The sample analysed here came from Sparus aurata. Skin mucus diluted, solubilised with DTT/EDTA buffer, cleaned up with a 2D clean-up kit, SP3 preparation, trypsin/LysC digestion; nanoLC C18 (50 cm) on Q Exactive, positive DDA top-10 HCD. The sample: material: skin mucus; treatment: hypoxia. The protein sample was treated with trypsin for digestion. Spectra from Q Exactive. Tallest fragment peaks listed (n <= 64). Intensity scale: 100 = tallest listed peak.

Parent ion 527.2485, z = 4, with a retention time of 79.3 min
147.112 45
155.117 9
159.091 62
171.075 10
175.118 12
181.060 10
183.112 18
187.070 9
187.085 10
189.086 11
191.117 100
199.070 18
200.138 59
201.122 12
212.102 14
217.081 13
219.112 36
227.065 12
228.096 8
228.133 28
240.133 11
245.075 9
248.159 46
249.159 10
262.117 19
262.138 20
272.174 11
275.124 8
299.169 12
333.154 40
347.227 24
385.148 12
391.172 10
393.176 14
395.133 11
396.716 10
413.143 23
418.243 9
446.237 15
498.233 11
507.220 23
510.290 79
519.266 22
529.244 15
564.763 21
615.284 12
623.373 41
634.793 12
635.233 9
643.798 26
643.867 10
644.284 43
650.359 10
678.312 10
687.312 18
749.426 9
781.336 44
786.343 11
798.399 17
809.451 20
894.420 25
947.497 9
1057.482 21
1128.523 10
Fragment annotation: y1 = 147.11; y2 = 262.14; y3 = 393.18; y4 = 507.22; y5 = 644.28; y6 = 781.34; y6²⁺ = 391.17; y7 = 894.42; y8 = 1057.48; y8²⁺ = 529.24; y9 = 1128.52; y9²⁺ = 564.76; y10²⁺ = 615.28; y11²⁺ = 643.80; y12²⁺ = 687.31; b2 = 219.11; b3 = 333.15; b4 = 446.24; y11-H2O²⁺ = 634.79; y12-H2O²⁺ = 678.31; y14-H2O²⁺ = 786.34; a2 = 191.12; a4 = 418.24; int TS-H2O = 171.08; int AD = 187.07; int TS = 189.09; int DT-H2O = 199.07; int NL-CO = 200.14; int DT = 217.08; int NL = 228.13; int FN = 262.12; int HH = 275.12; int NLA = 299.17
First choice: AFNLADTSGTAYIHHNMDK
Assignment confidence: near certain
Also possible: none found
Modifications: none; Molecular formula: C91H136N26O30S; Calculated mass: 2104.9636 Da; Precursor error: +0.6 ppm; Intensity explained: 57%; Source protein: Phosphoinositide phospholipase C (PLCD1, A0A671XDQ2); Location: 587-605; Protein's organism: Sparus aurata; Measured neutral mass: 2104.965 Da